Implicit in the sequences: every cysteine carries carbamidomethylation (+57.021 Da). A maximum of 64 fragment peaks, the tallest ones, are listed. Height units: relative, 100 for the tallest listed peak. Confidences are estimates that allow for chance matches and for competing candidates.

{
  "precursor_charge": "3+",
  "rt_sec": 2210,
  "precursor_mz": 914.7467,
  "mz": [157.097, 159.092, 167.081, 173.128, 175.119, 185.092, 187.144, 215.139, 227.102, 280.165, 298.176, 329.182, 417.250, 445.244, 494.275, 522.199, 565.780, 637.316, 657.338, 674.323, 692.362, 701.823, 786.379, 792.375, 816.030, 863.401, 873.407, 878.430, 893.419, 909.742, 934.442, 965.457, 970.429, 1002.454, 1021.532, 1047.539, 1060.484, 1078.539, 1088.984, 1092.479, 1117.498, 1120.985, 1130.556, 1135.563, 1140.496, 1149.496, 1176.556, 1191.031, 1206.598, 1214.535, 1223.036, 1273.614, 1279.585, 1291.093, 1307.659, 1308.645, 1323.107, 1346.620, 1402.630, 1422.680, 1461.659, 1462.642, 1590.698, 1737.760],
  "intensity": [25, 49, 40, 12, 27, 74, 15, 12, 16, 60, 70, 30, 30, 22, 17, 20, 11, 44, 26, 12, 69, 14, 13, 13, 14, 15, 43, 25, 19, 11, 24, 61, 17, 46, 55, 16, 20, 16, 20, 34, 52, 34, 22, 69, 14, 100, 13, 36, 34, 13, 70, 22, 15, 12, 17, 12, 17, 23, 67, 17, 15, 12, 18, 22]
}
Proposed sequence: PSLFGGPM(ox)TTFEDSEKESEYGYVR [99%]
Mods: oxidation on M8 | Intensity explained: 57% | Bond coverage: 18 of 23 | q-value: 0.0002 | Precursor neutral mass: 2741.218 Da | Order not shown by the fragments: P7-M8, S14-E15, G21-V23
Interpreted peaks: 1149.496 is y20^2; 185.092 is b2; 298.176 is b3; 1223.036 is y21^2; 280.165 is b3-H2O; 1117.498 is y20-CH4SO^2; 1002.454 is y8; 873.407 is y7; 167.081 is b2-H2O; 1191.031 is y21-CH4SO^2; 1120.985 is y19^2; 1092.479 is y18^2; 417.250 is a4; 175.119 is y1; 657.338 is y5; 157.097 is a2; 1346.620 is y11; 1130.556 is y9; 445.244 is b4; 1737.760 is y14; 1060.484 is y18-CH4SO^2; 1088.984 is y19-CH4SO^2; 893.419 is parent-CH4SO^3; 1590.698 is y13; 494.275 is y4; 970.429 is y16^2; 1323.107 is y23^2; 1279.585 is y22^2; 1461.659 is y12; 1140.496 is y20-H2O^2; 786.379 is y6; 1214.535 is y21-NH3^2; 1291.093 is y23-CH4SO^2; 565.780 is y9^2

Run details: The sample was obtained from Nicotiana benthamiana. Recorded for this sample: material: leaf; treatment: biotin labelling; time: 2 h; extract: streptavidin enrichment of biotinylated proteins. Cleaved with trypsin. Spectra from Q Exactive, fragmentation method HCD.